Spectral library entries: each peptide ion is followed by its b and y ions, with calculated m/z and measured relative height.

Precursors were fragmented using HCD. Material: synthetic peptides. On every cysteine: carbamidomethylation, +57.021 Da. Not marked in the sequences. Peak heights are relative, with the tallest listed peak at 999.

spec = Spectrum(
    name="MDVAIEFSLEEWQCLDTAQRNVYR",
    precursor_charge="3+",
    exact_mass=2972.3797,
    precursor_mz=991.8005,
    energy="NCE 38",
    MZ=[175.1190,247.0747,338.1823,346.1431,417.1802,437.2507,504.2727,551.2936,762.3728,855.4125,919.9338,984.4551,1007.5381,1084.5131,1158.0474,1222.5686],
    ab=[396,999,72,881,208,46,353,116,40,128,105,68,253,123,131,75],
    ion=["y1","b2","y2","b3","b4","y3","y8^2","y4","y12^2","y13^2","y14^2","y15^2","y8","y17^2","y18^2","y19^2"]
)

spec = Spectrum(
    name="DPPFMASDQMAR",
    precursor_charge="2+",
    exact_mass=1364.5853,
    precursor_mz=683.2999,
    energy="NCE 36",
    MZ=[175.1190,213.0870,246.1561,310.1397,455.1995,457.2082,505.2551,577.2601,588.2487,620.2820,625.7864,707.3141,778.3512,909.3917,1056.4601,1153.5128],
    ab=[200,250,33,202,23,99,436,39,40,42,102,280,540,559,416,999],
    ion=["y1","b2","y2","b3","y8^2","b4","y4","y10^2","b5","y5","y11^2","y6","y7","y8","y9","y10"]
)

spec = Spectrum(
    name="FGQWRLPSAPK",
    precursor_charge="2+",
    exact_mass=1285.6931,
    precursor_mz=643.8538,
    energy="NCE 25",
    MZ=[147.1128,205.0972,244.1656,315.2027,333.1557,402.2347,443.2401,477.7796,486.7561,499.2875,519.2350,522.2747,541.8089,570.3196,570.8011,612.3715,675.3362,768.4727,788.4202,885.4730,954.5519,972.5050,1043.5421,1082.6106,1139.6320],
    ab=[86,19,999,92,56,22,9,22,14,169,14,90,91,97,50,62,95,49,152,18,73,77,927,14,9],
    ion=["y1","b2","y2","y3","b3","y4","b7^2","y8^2","b8^2","y5","b4","b9^2","y9^2","y10^2","b10^2","y6","b5","y7","b6","b7","y8","b8","b9","y9","y10"]
)

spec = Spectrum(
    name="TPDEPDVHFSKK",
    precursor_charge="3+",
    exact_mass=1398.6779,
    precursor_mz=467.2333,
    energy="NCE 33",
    MZ=[147.1128,199.1077,275.2078,314.1347,323.6872,362.2398,373.2214,430.7349,443.1772,446.1958,479.2613,509.3082,519.7300,543.7825,563.2460,601.2960,627.2935,646.3671,649.8224,655.2570,745.4355,754.3254,860.4625,957.5153,1086.5579,1201.5848],
    ab=[383,238,76,178,401,164,873,34,203,42,999,530,14,84,15,394,26,197,270,133,87,41,60,277,28,36],
    ion=["y1","b2","y2","b3","y5^2","y3","y6^2","y7^2","b4","b8^2","y8^2","y4","b9^2","y9^2","b10^2","y10^2","b11^2","y5","y11^2","b6","y6","b7","y7","y8","y9","y10"]
)

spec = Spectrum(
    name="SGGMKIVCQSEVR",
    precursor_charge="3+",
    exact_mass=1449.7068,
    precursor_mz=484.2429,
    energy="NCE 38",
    MZ=[145.0608,175.1190,202.0822,274.1874,333.1227,403.2299,461.2177,490.2620,559.8030,574.3018,618.3206,673.3702,778.3512,833.4008,877.4196,990.5037,1118.5986],
    ab=[425,551,281,999,178,286,199,930,47,615,658,346,646,50,689,461,64],
    ion=["b2","y1","b3","y2","b4","y3","b5","y4","y9^2","b6","y5","b7","y6","b8","y7","y8","y9"]
)

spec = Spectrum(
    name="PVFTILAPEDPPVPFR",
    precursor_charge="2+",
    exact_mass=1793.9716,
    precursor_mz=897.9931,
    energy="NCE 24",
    MZ=[175.1190,197.1284,344.1969,419.2401,445.2445,558.3286,671.4127,712.4141,742.4498,827.4410,1053.5364,1083.5721,1124.5735,1237.6576,1350.7416,1376.7460,1451.7893,1598.8577],
    ab=[38,161,236,203,305,343,399,916,405,39,999,95,460,378,63,41,47,42],
    ion=["y1","b2","b3","y3","b4","b5","b6","y6","b7","y7","y9","b10","y10","y11","y12","b13","y13","y14"]
)

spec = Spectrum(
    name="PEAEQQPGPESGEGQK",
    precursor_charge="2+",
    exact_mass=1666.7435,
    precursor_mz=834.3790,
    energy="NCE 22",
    MZ=[147.1128,227.1026,298.1397,332.1928,427.1823,461.2354,518.2569,555.2409,605.2889,683.2995,721.3313,734.3315,780.3522,831.3843,837.3737,888.4058,985.4585,1063.4691,1113.5171,1150.5011,1241.5757,1336.5652,1370.6183,1441.6554,1521.6453],
    ab=[35,67,75,82,139,11,40,159,74,704,103,13,29,70,49,57,999,40,105,17,82,52,42,39,16],
    ion=["y1","b2","b3","y3","b4","y4","y5","b5","y6","b6","y14^2","y7","b7","y8","b8","y9","y10","b10","y11","b11","y12","b13","y13","y14","b15"]
)

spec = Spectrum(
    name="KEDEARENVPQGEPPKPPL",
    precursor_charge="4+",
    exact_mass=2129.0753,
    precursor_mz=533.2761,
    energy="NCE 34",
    MZ=[132.1019,229.1547,258.1448,276.1812,324.7076,326.2074,373.1718,429.7012,432.8775,451.8846,454.3024,486.7227,502.2144,527.2498,536.2569,551.3552,584.7833,634.6499,648.4079,648.8126,677.3233,701.3723,741.8446,834.4720,972.4381,1071.5065],
    ab=[52,143,23,26,742,928,24,6,9,31,58,346,8,52,999,194,204,9,997,166,257,40,85,28,46,110],
    ion=["y1","y2","b2","y5^2","y6^2","y3","b3","b7^2","b11^3","b12^3","y4","b8^2","b4","b14^3","b9^2","y5","b10^2","b17^3","y6","b11^2","b12^2","y13^2","b13^2","y8","b8","b9"]
)

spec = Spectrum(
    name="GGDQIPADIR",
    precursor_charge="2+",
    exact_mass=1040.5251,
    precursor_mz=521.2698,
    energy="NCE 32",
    MZ=[115.0502,175.1190,230.0771,286.1635,288.2030,342.7056,358.1357,403.2299,471.2198,474.2671,571.3198,684.4039,812.4625,927.4894],
    ab=[19,31,119,37,351,2,172,11,53,13,999,105,15,4],
    ion=["b2","y1","b3","y5^2","y2","y6^2","b4","y3","b5","y4","y5","y6","y7","y8"]
)

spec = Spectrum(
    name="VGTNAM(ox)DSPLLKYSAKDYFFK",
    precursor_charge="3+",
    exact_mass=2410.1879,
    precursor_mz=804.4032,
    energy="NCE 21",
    MZ=[147.1128,157.0972,258.1448,294.1812,372.1878,443.2249,590.2603,604.3130,648.8348,705.2872,719.3399,747.3689,782.8875,810.4453,846.9349,847.4349,853.9612,904.4484,911.4747,984.9924,985.9800,1005.5040,1020.5110,1059.5143,1077.5325,1115.5402,1128.0563,1133.0485,1156.5670],
    ab=[230,108,278,180,207,247,213,375,179,227,784,143,222,290,112,163,810,275,999,925,661,266,706,144,498,178,140,113,323],
    ion=["y1","b2","b3","y2","b4","b5","b6","y4","y10^2","b7","y5","b14^2","b15^2","y13^2","b16^2","y6","y14^2","b17^2","y15^2","y16^2","b18^2","y8","y17^2","b19^2","y18^2","b11","y19^2","b20^2","y20^2"]
)

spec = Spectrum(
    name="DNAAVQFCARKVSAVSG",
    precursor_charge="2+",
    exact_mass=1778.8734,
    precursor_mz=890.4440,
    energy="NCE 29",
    MZ=[163.0713,230.0771,262.1397,301.1143,372.1514,420.2089,471.2198,599.2784,631.3090,655.3377,680.8431,704.8719,724.3592,740.3904,759.8777,775.9090,803.4734,809.4119,832.9305,852.9279,874.5105,1034.5411,1133.5156,1181.6095,1261.6106,1309.6681,1408.7366,1479.7737],
    ab=[48,459,34,930,999,29,274,73,48,112,217,141,110,147,100,124,43,163,190,123,86,229,58,354,56,374,133,33],
    ion=["y2","b2","y3","b3","b4","y5","b5","b6","b11^2","y12^2","b12^2","y13^2","b13^2","y14^2","b14^2","y15^2","y8","b15^2","y16^2","b16^2","y9","y10","b10","y11","b11","y12","y13","y14"]
)

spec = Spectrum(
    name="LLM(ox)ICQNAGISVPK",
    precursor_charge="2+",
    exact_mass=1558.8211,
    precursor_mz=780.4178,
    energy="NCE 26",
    MZ=[147.1128,227.1754,244.1656,343.2340,374.2108,430.2660,487.2949,537.2740,543.3501,593.8161,600.3715,647.3255,667.3338,671.4086,723.8758,775.3841,785.4516,889.4270,913.5101,960.4641,1017.4856,1073.5408,1130.5697,1186.6249,1217.6017,1316.6702,1333.6603],
    ab=[42,111,999,96,592,248,76,33,34,17,147,72,426,107,115,44,162,39,231,80,47,688,87,472,16,43,106],
    ion=["y1","b2","y2","y3","b3","y4","b4","y10^2","y5","y11^2","y6","b5","y12^2","y7","y13^2","b6","y8","b7","y9","b8","b9","y10","b10","y11","b11","b12","y12"]
)

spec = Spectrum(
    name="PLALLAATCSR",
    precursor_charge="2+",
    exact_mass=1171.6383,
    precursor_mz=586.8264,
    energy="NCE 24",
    MZ=[175.1190,211.1441,282.1812,395.2653,508.3493,594.2664,665.3035,778.3876,891.4717,962.5088],
    ab=[284,871,654,576,334,511,999,844,346,671],
    ion=["y1","b2","b3","b4","b5","y5","y6","y7","y8","y9"]
)